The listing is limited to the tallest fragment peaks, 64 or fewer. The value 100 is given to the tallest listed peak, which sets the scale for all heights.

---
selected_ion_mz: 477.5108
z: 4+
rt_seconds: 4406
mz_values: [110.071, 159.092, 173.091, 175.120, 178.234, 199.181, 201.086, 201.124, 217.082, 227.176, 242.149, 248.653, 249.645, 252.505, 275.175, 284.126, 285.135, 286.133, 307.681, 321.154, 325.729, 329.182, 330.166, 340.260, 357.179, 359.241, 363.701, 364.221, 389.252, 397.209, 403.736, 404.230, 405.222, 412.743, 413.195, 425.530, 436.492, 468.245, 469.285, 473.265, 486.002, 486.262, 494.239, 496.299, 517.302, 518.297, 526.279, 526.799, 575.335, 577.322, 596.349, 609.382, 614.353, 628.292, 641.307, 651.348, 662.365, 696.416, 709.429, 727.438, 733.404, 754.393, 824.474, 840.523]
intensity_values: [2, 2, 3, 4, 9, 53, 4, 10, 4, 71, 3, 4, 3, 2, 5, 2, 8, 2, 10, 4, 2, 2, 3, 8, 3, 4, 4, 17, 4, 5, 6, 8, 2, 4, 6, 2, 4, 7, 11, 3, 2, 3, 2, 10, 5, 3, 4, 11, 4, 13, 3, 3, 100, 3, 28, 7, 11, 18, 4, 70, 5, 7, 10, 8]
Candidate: FHQLDITDLQSIHALR
Confidence: 99%
Modified residues: none
Molecular formula: C85H135N25O25
Precursor mass error: +4.2 ppm
Explained intensity: 27%
Measured neutral mass: 1906.014 Da
Fragment ions: 175.120 = y1 +R, 359.241 = y3 +AL, 496.299 = y4 +H, 248.653 = y4(2+), 609.382 = y5 +I, 696.416 = y6 +S, 824.474 = y7 +Q, 412.743 = y7(2+), 469.285 = y8(2+) +L, 526.799 = y9(2+) +D, 577.322 = y10(2+) +T, 285.135 = b2 +FH, 413.195 = b3 +Q, 526.279 = b4 +L, 641.307 = b5 +D, 321.154 = b5(2+), 754.393 = b6 +I, 403.736 = y7-H2O(2+), 404.230 = y7-NH3(2+), 329.182 = internal LQS, 330.166 = internal DIT, 357.179 = internal QLD, 494.239 = internal HQLD, 110.071 = immonium H
Probable co-eluting peptide: AELADQAASWLTR/3 at m/z 477.91, with 201.086 = b2, 389.252 = y3, 575.335 = y4, 628.292 = b6, 662.365 = y5, 733.404 = y6

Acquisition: Proteins were proteolysed with trypsin. Tandem mass spectra were obtained on Orbitrap Fusion Lumos by means of HCD fragmentation.